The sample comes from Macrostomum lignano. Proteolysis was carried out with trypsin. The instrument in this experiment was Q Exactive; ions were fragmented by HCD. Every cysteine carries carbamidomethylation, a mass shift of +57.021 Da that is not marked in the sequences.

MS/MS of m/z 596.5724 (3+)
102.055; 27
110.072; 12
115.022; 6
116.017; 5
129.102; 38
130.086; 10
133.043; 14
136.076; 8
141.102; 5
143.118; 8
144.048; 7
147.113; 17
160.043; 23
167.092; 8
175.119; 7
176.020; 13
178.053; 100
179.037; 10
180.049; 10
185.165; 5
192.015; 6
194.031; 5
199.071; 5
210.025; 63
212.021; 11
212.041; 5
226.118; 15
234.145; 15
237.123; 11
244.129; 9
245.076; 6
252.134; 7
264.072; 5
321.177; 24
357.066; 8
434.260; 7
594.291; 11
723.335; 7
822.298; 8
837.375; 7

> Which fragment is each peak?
{"y1": 147.113, "y2": 234.145, "y3": 321.177, "y4": 434.260, "y5": 594.291, "y6": 723.335, "y7": 837.375, "b2": 244.129, "b7": 822.298, "y1-H2O": 129.102, "y1-NH3": 130.086, "b2-H2O": 226.118, "immonium E": 102.055, "immonium C(cam)": 133.043}

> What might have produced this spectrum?
1. DKSSCEDENECLSSK (0.99)